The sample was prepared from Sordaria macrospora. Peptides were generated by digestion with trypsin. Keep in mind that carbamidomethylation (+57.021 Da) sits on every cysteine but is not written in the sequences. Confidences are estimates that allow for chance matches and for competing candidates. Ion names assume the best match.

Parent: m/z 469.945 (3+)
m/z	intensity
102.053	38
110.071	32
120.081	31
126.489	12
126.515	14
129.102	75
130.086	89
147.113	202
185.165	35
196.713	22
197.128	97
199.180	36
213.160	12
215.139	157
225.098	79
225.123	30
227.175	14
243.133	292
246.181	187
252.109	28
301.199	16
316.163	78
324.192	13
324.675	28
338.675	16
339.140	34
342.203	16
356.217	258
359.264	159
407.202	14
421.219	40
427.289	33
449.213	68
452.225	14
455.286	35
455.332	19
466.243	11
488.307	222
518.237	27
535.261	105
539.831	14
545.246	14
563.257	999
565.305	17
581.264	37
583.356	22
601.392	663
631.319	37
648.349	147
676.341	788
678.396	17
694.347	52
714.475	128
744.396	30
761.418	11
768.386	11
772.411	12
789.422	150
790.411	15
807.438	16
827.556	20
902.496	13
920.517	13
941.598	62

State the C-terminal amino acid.
The residue is lysine (K).

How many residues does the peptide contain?
It contains 12 residues.

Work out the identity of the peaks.
110.071 H immonium | 129.102 y1-H2O | 130.086 y1-NH3 | 147.113 y1 | 185.165 int(LV-CO) | 199.180 int(LL-CO) | 213.160 int(LV) | 215.139 a2 | 225.098 int(SH) | 225.123 b2-H2O | 227.175 int(LL) | 243.133 b2 | 246.181 y2 | 252.109 int(HN) | 301.199 y5++ | 324.192 int(ELV-H2O) | 338.675 b6-H2O++ | 339.140 int(SHN) | 342.203 int(ELV) | 356.217 int(LLE) | 359.264 y3 | 449.213 b4-H2O | 452.225 int(LSHN) | 455.286 int(LELV) | 488.307 y4 | 539.831 y9++ | 563.257 b5-H2O | 581.264 b5 | 583.356 y10++ | 601.392 y5 | 676.341 b6-H2O | 694.347 b6 | 714.475 y6 | 789.422 b7-H2O | 790.411 b7-NH3 | 807.438 b7 | 827.556 y7 | 902.496 b8-H2O | 920.517 b8 | 941.598 y8

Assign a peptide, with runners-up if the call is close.
ELSHNLLLELVK
Reliability: 0.99

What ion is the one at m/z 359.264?
What appears at m/z 359.264 is y3, namely the last 3 residues (LVK), charge 1+.

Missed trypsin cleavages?
None.

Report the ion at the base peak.
It is b5-H2O at m/z 563.257: the first 5 residues (ELSHN), charge 1+ after loss of water.

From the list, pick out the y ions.
y1, y2, y3, y4, y5, y6, y7, y8, y9 and y10.